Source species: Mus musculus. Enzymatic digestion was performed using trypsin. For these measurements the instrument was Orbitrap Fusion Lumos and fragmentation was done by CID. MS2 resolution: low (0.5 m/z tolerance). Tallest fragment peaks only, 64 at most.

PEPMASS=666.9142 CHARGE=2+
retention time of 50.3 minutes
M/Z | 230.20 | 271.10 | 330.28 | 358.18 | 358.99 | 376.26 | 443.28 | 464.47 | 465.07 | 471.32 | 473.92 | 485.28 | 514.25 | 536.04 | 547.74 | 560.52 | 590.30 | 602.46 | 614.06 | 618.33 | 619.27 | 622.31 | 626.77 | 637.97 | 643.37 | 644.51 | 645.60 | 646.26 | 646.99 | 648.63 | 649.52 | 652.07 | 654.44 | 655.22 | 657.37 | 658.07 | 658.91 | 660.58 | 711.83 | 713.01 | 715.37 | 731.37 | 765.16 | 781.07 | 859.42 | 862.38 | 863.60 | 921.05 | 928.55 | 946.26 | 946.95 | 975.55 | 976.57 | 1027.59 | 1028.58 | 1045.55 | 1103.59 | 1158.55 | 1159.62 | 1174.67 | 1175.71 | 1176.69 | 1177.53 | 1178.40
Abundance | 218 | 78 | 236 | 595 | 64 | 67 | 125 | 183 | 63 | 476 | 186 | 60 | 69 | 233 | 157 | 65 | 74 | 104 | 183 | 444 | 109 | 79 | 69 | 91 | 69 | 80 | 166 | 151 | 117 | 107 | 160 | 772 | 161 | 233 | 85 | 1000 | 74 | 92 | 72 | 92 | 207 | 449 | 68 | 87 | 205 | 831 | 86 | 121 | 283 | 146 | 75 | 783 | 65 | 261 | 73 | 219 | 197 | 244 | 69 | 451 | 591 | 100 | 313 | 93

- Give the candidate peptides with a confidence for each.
  [TMT6plex]-QIFIQSVIR (0.99)

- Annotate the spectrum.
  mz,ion
715.37,y6
862.38,y7
975.55,y8
358.18,b1
471.32,b2
618.33,b3
731.37,b4
859.42,b5
1045.55,b7
1158.55,b8
271.10,y2-NH3
928.55,b6-H2O
1027.59,b7-H2O
330.28,a1
443.28,a2
590.30,a3
658.07,precursor-H2O²⁺
358.99,b1 isotope
619.27,b3 isotope
976.57,y8 isotope
1159.62,b8 isotope